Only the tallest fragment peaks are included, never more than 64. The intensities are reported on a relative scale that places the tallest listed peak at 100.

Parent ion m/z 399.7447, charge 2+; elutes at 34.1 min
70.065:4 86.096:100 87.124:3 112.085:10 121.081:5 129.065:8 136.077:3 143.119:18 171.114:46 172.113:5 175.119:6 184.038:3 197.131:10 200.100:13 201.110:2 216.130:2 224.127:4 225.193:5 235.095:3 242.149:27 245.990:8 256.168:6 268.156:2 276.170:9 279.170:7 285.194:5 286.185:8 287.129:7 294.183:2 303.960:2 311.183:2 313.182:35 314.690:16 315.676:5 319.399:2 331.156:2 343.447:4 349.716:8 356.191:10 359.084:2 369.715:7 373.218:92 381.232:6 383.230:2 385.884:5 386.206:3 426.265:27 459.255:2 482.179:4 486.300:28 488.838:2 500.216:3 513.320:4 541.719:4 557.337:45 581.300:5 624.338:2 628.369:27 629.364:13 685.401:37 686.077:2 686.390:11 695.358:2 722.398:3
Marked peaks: 175.119 y1+ +R; 276.170 y2+ +T; 373.218 y3+ +P; 486.300 y4+ +L; 557.337 y5+ +A; 279.170 y5++; 628.369 y6+ +A; 314.690 y6++; 685.401 y7+ +G; 171.114 b2+ +LG; 242.149 b3+ +A; 313.182 b4+ +A; 426.265 b5+ +L; 356.191 y3-NH3+; 143.119 a2+; 129.065 internal GA; 200.100 internal GAA; 383.230 internal ALPT; 70.065 imm P; 86.096 imm L/I; 112.085 imm R-NH3
Putative IDs: {"LGAALPTR": "99%"}
Modified residues: none | Formula: C35H63N11O10 | Monoisotopic mass: 797.4759 Da | Mass error: -1.4 ppm | Bond coverage: 7 of 7 | Protein: Electron transfer flavoprotein (fixC, I3R4M1) | Precursor neutral mass: 797.475 Da

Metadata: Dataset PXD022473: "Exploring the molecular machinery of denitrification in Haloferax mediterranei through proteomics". Species sampled: Haloferax mediterranei ATCC 33500. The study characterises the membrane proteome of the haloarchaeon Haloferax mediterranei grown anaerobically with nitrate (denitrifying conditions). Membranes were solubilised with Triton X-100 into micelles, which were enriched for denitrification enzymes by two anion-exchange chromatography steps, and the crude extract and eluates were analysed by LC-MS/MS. Recorded for this sample: strain: R-4 (ATCC 33500); material: membrane fraction (detergent micelles); genotype: wild type; treatment: anaerobic with 50 mM nitrate (denitrifying); time: 6 days anaerobic incubation; medium: 20% salt water with 0.5% yeast extract; extract: Triton X-100 solubilised membrane proteins; method: reversed-phase peptide LC, positive ESI QTOF, Auto MS/MS. Proteolytic enzyme: trypsin. The fragments were produced by CID.